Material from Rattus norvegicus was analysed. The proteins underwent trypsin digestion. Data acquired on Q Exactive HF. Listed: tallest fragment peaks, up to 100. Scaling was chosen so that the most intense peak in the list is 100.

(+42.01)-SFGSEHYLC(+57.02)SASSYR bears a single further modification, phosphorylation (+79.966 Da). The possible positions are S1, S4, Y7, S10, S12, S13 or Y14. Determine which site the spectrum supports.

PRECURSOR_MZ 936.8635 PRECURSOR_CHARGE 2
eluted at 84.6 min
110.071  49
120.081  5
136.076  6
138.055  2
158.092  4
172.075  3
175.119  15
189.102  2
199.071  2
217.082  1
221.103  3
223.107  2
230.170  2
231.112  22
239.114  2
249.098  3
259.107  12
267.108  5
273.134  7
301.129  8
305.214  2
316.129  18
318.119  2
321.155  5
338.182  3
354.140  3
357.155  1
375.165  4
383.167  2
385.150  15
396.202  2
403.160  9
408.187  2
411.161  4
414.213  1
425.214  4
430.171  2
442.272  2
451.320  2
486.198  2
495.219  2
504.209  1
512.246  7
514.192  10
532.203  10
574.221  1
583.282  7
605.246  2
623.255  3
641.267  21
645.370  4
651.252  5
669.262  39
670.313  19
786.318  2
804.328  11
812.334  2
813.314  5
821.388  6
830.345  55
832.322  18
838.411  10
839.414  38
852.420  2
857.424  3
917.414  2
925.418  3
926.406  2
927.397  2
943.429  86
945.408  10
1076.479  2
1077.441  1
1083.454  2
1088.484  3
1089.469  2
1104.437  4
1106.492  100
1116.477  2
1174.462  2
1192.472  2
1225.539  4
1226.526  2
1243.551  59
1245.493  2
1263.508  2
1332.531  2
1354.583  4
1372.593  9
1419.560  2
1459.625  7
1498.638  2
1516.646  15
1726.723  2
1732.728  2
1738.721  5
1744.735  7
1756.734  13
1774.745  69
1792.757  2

Position of the modification: S1. Written out: (+42.01)-S(+79.97)FGSEHYLC(+57.02)SASSYR. Agreement with y12 at 1459.625 and y13 at 1516.646 is found for S1 but not for S4. Fits S1, not Y7: y9 at 1106.492, y10 at 1243.551 and y13 at 1516.646. The ion evidence from y8 at 943.429, y9 at 1106.492 and y10 at 1243.551 matches a modified S1 and not a modification on S10.

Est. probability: 99%
Assignments: 1106.492 = y9, 943.429 = y8, 1243.551 = y10, 830.345 = y7, 110.071 = imm H, 669.262 = b6-H3PO4, 670.313 = y6, 832.322 = b7-H3PO4, 316.129 = b3-H3PO4, 175.119 = y1, 1516.646 = y13, 259.107 = b2-H3PO4, 945.408 = b8-H3PO4, 532.203 = b5-H3PO4, 1372.593 = y11, 403.160 = b4-H3PO4, 301.129 = internal HY, 1459.625 = y12, 583.282 = y5, 512.246 = y4, 273.134 = internal HY-CO, 136.076 = imm Y, 813.314 = y7-NH3, 267.108 = internal EH, 120.081 = imm F, 321.155 = y2-NH3, 425.214 = y3, 1354.583 = y11-H2O, 1225.539 = y10-H2O, 411.161 = internal GSEH, 158.092 = y1-NH3, 249.098 = internal EH-H2O, 925.418 = y8-H2O, 1088.484 = y9-H2O, 354.140 = internal SEH, 338.182 = y2, 1498.638 = y13-H2O, 430.171 = internal EHY, 812.334 = y7-H2O, 1226.526 = y10-NH3, 1089.469 = y9-NH3, 1192.472 = b10-H3PO4, 1263.508 = b11-H3PO4, 926.406 = y8-NH3, 239.114 = internal EH-CO, 199.071 = internal SE-H2O, 495.219 = y4-NH3, 408.187 = y3-NH3, 217.082 = internal SE, 414.213 = internal HYL